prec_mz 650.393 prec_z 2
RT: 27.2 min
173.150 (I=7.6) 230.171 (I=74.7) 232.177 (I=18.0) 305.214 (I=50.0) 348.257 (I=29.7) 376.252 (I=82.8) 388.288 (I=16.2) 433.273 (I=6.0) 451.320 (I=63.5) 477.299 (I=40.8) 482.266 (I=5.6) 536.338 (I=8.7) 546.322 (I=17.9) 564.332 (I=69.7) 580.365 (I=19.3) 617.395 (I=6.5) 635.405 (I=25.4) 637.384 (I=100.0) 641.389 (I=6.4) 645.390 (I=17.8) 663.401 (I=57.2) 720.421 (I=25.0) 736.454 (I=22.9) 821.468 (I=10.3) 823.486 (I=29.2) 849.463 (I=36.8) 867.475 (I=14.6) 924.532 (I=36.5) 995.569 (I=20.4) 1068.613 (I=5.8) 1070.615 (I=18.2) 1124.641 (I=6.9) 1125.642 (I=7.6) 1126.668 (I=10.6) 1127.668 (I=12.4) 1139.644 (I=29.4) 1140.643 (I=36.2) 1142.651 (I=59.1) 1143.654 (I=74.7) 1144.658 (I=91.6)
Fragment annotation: 451.320 = y1, 580.365 = y2, 637.384 = y3, 736.454 = y4, 823.486 = y5, 924.532 = y6, 376.252 = b1, 477.299 = b2, 564.332 = b3, 663.401 = b4, 720.421 = b5, 849.463 = b6, 546.322 = b3-18, 645.390 = b4-18, 348.257 = a1, 536.338 = a3, 635.405 = a4, 821.468 = a6, 641.389 = precursor-18^2, 305.214 = tag ion
Candidate: (tmtpro)-ATSVGEK(tmtpro)
Assignment confidence: almost certain, 99%
Modified residues: a TMTpro tag on the N-terminus and a TMTpro tag on K7 | Molecular formula: C44[13C]14H100N10[15N]4O18 | Intensity explained: 59% | Measured neutral mass: 1298.771 Da | Order not shown by the fragments: none

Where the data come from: The sample was taken from Arabidopsis thaliana. Nine-day-old seedlings were lysed in SDT buffer, digested with trypsin by FASP, and 100 µg peptides per sample were TMT-labelled. The pooled peptides were fractionated and analysed by LC-MS/MS on a Q Exactive HF. Experimental condition: material: seedlings; medium: MS solid medium. The sample was digested using trypsin. Spectra were acquired by HCD fragmentation; the instrument was Q Exactive HF.